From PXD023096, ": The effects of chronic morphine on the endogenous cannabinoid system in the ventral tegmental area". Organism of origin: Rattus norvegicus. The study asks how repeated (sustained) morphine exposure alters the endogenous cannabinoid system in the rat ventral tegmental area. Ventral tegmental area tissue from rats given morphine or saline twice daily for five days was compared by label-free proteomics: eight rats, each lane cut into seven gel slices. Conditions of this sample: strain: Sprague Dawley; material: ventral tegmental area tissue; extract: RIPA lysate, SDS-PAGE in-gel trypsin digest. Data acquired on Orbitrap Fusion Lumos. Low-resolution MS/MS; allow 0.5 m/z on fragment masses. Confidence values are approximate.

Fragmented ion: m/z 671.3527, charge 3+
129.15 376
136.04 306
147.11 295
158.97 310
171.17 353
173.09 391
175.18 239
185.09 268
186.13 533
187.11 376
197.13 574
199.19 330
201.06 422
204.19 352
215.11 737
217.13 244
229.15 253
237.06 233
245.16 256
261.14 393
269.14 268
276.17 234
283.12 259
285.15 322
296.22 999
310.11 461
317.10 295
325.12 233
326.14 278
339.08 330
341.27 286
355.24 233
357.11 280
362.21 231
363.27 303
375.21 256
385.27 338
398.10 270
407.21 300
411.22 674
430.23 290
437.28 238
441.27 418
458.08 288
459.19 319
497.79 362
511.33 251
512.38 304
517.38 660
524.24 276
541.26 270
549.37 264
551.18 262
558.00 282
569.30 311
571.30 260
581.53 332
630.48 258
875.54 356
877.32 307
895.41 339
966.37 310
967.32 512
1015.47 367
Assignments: y1-H2O = 129.15, y1 = 147.11, y2-H2O = 186.13, b2-H3PO4 = 197.13, y2 = 204.19, b3-H3PO4 = 296.22, y3 = 317.10, y4 = 430.23, y5 = 517.38, b11^2 = 569.30, y6 = 630.48, y9 = 875.54
Best match: IT(ph)VVGVGQVGM(ox)ACAISILGK (confidence 0.70); else ITVVGVGQVGM(ox)ACAIS(ph)ILGK (confidence 0.25)
Protein's organism: Rattus norvegicus
Precursor neutral mass: 2011.036 Da